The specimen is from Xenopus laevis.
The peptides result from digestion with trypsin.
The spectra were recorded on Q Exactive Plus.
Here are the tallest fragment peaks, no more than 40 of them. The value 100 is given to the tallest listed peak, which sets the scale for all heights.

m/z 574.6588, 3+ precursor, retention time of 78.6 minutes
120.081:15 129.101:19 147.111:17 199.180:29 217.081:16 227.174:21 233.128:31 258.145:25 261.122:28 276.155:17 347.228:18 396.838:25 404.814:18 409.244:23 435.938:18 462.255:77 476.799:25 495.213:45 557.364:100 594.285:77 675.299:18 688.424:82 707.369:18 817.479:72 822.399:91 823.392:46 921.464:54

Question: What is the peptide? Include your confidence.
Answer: DELHVIDVLLLSVEK
How sure: 99%
Runners-up: none close

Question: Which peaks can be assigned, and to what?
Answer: y1-H2O 129.101, y1 147.111, int LL-CO 199.180, a2 217.081, int LL 227.174, y2-H2O 258.145, y2 276.155, y4 462.255, b4 495.213, b5 594.285, y6 688.424, b6 707.369, b7 822.399, b8 921.464

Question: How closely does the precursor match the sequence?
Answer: Expected m/z 574.6610; deviation -3.8 ppm.

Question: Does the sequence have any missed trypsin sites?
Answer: No.